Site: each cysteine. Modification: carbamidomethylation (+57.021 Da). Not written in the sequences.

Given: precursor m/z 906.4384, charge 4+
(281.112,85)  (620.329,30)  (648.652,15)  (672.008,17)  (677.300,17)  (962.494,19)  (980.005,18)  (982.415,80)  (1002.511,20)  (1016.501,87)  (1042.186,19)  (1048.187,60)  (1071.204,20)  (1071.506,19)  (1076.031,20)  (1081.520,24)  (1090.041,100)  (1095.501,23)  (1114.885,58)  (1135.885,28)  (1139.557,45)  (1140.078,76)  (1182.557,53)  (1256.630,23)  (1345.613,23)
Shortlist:
1. GYPLLDHHFTPRPGAAETAFVYSISRQESNFD	possible
Precursor neutral mass: 3621.724 Da
Marked peaks:
281.112,y2
982.415,y8
1016.501,b19^2+
1081.520,b20-17^2+
1090.041,b20^2+
1095.501,y9
1114.885,b30^3+
1139.557,b21^2+
1182.557,y10
1345.613,y11

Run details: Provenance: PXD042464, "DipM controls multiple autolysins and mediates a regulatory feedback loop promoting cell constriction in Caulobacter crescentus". The sample analysed here came from Caulobacter vibrioides. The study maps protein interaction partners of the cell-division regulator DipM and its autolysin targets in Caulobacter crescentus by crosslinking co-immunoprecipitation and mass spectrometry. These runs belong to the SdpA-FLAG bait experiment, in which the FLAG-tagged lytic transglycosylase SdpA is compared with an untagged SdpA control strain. Conditions of this sample: strain: NA1000 derivative; material: cells; extract: anti-FLAG co-immunoprecipitation after formaldehyde crosslinking. Protein cleavage by trypsin. The instrument in this experiment was Q Exactive Plus; ions were fragmented by HCD.